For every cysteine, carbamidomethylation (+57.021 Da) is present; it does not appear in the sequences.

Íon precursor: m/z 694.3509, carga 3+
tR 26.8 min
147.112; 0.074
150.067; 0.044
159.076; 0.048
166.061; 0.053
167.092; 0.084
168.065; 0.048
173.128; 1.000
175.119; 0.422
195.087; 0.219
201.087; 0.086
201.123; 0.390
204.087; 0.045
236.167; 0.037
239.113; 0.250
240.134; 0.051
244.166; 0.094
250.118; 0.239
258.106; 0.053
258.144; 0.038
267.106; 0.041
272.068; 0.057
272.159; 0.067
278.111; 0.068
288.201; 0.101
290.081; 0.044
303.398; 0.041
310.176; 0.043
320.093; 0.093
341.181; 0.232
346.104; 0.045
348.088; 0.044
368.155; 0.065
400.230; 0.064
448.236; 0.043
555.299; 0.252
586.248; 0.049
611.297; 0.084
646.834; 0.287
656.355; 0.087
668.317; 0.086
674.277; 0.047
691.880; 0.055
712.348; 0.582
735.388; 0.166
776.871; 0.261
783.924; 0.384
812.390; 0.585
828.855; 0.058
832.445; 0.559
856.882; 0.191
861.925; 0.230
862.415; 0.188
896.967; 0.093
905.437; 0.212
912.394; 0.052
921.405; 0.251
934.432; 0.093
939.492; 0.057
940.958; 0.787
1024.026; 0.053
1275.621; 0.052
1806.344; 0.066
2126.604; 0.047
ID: TVASVAEMPQNYRPHPQR
Conf.: very strong
Mods: none
Elemental formula: C89H141N29O27S
Monoisotopic mass: 2080.0272 Da
Matched intensity: 57%
Source protein: E3 ubiquitin/ISG15 ligase TRIM25 (TRIM25, Q14258)
Position in protein: 477-494
Residues the ladder does not order: T1-V2, P9-H15, P16-Q17
What each peak is: a2 = 173.128; y16 2+ = 940.958; y13 2+ = 812.390; y11 2+ = 712.348; y1 = 175.119; b2 = 201.123; y10 2+ = 646.834; y12 2+ = 776.871; NY-CO internal = 250.118; b4-H2O = 341.181; y14 2+ = 861.925; y15 2+ = 905.437; a3 = 244.166; AE internal = 201.087; NY internal = 278.111; b3 = 272.159; y3 = 400.230; y10-NH3 = 1275.621; VAS-H2O internal = 240.134; AS internal = 159.076; VAS internal = 258.144

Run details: Sample species: Homo sapiens. The sample: clinical group: rheumatoid arthritis; material: CD14+ monocytes; treatment: tocilizumab; time: 4 months; method: LC-MS/MS Q Exactive. The spectra were recorded with HCD fragmentation.